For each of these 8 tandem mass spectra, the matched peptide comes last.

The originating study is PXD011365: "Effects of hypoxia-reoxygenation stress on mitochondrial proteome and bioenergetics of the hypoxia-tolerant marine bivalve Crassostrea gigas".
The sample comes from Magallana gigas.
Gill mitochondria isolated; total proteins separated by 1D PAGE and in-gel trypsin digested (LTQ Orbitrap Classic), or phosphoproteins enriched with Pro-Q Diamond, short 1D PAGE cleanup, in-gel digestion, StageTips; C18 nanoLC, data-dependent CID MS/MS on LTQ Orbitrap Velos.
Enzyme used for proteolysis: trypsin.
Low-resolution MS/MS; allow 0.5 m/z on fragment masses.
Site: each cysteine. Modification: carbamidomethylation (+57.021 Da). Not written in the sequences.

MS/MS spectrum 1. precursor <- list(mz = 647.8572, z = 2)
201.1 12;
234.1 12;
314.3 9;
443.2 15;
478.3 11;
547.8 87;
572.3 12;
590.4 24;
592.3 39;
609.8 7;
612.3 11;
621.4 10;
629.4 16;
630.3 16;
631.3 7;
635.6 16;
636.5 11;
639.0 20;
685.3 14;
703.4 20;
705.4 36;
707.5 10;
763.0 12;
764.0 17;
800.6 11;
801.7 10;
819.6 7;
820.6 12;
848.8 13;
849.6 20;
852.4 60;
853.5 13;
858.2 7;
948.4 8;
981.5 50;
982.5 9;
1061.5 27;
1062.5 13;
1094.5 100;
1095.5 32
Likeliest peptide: TVIEFINMISK - 85% or TVIEFINLMSK - 15%
Different peptides fit this precursor.
Calculated monoisotopic mass: 1293.7003 Da; Species: Magallana gigas; Observed mass: 1293.700 Da
Fragment assignments (best match):
* 201.1 = b2
* 234.1 = y2
* 314.3 = b3
* 443.2 = b4
* 478.3 = y4
* 547.8 = y9^2
* 572.3 = b5-H2O
* 590.4 = b5
* 592.3 = y5
* 639.0 = precursor-H2O^2
* 685.3 = b6-H2O
* 703.4 = b6
* 705.4 = y6
* 852.4 = y7
* 853.5 = y7 isotope
* 948.4 = b8
* 981.5 = y8
* 982.5 = y8 isotope
* 1061.5 = b9
* 1062.5 = b9 isotope
* 1094.5 = y9
* 1095.5 = y9 isotope

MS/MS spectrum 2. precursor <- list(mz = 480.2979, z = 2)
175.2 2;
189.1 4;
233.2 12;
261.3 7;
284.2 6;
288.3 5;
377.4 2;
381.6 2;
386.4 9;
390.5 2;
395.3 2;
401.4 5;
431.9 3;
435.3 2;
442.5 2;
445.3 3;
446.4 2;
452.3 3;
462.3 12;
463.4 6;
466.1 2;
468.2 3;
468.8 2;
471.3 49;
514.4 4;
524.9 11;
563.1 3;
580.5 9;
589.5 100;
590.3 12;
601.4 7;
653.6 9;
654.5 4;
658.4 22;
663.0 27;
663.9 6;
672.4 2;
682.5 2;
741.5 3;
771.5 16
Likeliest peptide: STLGSLLLR - 99%
Calculated monoisotopic mass: 958.5811 Da; Observed mass: 958.581 Da
Fragment assignments:
* 175.2 = y1
* 189.1 = b2
* 284.2 = b3-H2O
* 288.3 = y2
* 386.4 = y7^2
* 401.4 = y3
* 471.3 = precursor-H2O^2
* 514.4 = y4
* 601.4 = y5
* 658.4 = y6
* 672.4 = b7
* 771.5 = y7

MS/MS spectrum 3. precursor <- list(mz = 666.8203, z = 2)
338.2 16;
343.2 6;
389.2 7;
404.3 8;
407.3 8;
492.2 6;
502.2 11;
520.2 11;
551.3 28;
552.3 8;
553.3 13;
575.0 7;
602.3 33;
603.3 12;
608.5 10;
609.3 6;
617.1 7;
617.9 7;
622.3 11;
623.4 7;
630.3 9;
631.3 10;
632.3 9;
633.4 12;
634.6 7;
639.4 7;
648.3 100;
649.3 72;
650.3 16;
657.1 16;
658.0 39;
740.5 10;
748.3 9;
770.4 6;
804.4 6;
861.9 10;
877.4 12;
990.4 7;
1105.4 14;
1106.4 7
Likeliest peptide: VQDLEDNDKTR - 99%
Calculated monoisotopic mass: 1331.6317 Da; Observed mass: 1331.626 Da
Fragment assignments:
* 343.2 = b3
* 404.3 = y3
* 502.2 = y4-NH3
* 553.3 = y9^2
* 633.4 = y5
* 658.0 = precursor-H2O^2
* 748.3 = y6
* 877.4 = y7
* 990.4 = y8
* 1105.4 = y9
* 1106.4 = y9 isotope

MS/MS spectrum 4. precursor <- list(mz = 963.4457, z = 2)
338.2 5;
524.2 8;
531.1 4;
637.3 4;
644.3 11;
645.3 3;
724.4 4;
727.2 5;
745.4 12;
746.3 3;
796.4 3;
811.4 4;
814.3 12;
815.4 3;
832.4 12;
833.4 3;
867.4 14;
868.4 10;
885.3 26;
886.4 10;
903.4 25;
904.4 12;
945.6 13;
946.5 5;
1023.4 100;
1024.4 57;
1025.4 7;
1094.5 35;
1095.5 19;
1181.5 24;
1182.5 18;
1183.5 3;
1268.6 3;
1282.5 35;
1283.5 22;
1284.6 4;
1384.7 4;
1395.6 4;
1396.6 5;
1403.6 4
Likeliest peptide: GLECAITSAPDSSIGEYR - 99%
Calculated monoisotopic mass: 1924.8837 Da; Observed mass: 1924.877 Da
Fragment assignments:
* 338.2 = y2
* 524.2 = y4
* 531.1 = b5
* 637.3 = y5
* 644.3 = b6
* 645.3 = b6 isotope
* 724.4 = y6
* 727.2 = b7-H2O
* 745.4 = b7
* 746.3 = b7 isotope
* 811.4 = y7
* 814.3 = b8-H2O
* 832.4 = b8
* 833.4 = b8 isotope
* 885.3 = b9-H2O
* 886.4 = b9-H2O isotope
* 903.4 = b9
* 904.4 = b9 isotope
* 1023.4 = y9
* 1024.4 = y9 isotope
* 1094.5 = y10
* 1095.5 = y10 isotope
* 1181.5 = y11
* 1182.5 = y11 isotope
* 1282.5 = y12
* 1283.5 = y12 isotope
* 1384.7 = b14-H2O
* 1395.6 = y13

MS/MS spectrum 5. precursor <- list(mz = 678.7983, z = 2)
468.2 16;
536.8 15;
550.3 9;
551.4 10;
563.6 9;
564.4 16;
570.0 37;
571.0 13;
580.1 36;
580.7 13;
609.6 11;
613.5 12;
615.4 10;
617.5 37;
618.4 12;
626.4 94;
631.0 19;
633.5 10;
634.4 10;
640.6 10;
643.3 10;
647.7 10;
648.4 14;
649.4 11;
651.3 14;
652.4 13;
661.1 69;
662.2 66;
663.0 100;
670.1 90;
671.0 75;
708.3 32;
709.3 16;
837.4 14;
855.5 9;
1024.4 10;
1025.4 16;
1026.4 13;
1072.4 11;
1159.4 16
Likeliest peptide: SMLSTEGTCSQR - 99%
Calculated monoisotopic mass: 1355.5809 Da; Observed mass: 1355.582 Da
Fragment assignments:
* 550.3 = y4
* 570.0 = y10^2
* 651.3 = y5
* 670.1 = precursor-H2O^2
* 708.3 = y6
* 709.3 = y6 isotope
* 837.4 = y7
* 1025.4 = y9

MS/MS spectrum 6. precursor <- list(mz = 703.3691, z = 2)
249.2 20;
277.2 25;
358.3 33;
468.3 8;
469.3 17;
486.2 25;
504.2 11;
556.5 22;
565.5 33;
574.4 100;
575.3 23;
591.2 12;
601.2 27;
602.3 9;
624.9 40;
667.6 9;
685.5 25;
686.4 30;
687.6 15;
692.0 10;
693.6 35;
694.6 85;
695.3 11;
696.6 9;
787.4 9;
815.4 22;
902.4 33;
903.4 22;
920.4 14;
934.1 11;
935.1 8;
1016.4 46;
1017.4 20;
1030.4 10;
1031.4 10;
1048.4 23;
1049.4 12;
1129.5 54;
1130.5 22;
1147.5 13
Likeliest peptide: YIINSLTDQPNK - 99%
Calculated monoisotopic mass: 1404.7249 Da; Species: Magallana gigas; Observed mass: 1404.724 Da
Fragment assignments:
* 249.2 = a2
* 277.2 = b2
* 358.3 = y3
* 468.3 = y4-H2O
* 469.3 = y4-NH3
* 486.2 = y4 or b4-H2O
* 504.2 = b4
* 565.5 = y10^2
* 591.2 = b5
* 601.2 = y5
* 602.3 = y5 isotope
* 686.4 = b6-H2O
* 687.6 = b6-H2O isotope
* 694.6 = precursor-H2O^2
* 787.4 = b7-H2O
* 815.4 = y7
* 902.4 = y8
* 920.4 = b8
* 1016.4 = y9
* 1017.4 = y9 isotope
* 1030.4 = b9-H2O
* 1031.4 = b9-NH3
* 1048.4 = b9
* 1049.4 = b9 isotope
* 1129.5 = y10
* 1130.5 = y10 isotope

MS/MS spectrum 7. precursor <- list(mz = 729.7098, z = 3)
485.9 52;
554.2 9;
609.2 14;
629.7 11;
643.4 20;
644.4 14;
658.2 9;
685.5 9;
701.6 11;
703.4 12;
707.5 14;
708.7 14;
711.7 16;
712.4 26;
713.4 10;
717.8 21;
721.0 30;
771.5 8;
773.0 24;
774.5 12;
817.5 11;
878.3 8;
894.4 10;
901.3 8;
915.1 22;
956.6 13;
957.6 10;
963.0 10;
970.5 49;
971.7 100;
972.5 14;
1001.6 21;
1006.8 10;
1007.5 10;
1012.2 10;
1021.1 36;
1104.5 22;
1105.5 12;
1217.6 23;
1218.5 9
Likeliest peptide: LYDSYSFEVIPVMGQVLAR - 90%
Calculated monoisotopic mass: 2186.1082 Da; Observed mass: 2186.108 Da
Fragment assignments:
* 485.9 = y9^2
* 643.4 = y6
* 707.5 = b12^2
* 721.0 = y13-H2O^2
* 773.0 = b13^2
* 774.5 = y7
* 915.1 = b16^2
* 970.5 = y9
* 971.7 = b17^2
* 1007.5 = b18^2
* 1104.5 = b9
* 1105.5 = b9 isotope
* 1217.6 = b10
* 1218.5 = b10 isotope

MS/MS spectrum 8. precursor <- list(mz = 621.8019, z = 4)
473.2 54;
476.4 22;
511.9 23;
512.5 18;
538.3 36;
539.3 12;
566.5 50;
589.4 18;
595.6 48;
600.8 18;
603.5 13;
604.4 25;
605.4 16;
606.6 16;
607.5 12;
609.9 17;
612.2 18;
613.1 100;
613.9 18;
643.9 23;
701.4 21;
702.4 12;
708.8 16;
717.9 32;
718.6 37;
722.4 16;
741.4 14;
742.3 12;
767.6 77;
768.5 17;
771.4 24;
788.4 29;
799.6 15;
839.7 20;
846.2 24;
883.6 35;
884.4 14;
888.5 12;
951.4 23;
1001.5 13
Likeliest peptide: VTHHLQYPANTTAVYSYFESR - 90%
Calculated monoisotopic mass: 2483.1870 Da; Observed mass: 2483.178 Da
Fragment assignments:
* 476.4 = y7^2
* 538.3 = y4
* 539.3 = y4 isotope
* 566.5 = b15^3
* 595.6 = b16^3
* 612.2 = y10^2
* 701.4 = y5
* 702.4 = y5 isotope
* 717.9 = b13^2
* 767.6 = b14^2
* 771.4 = y6-NH3
* 788.4 = y6
* 883.6 = b16-H2O^2
* 951.4 = y7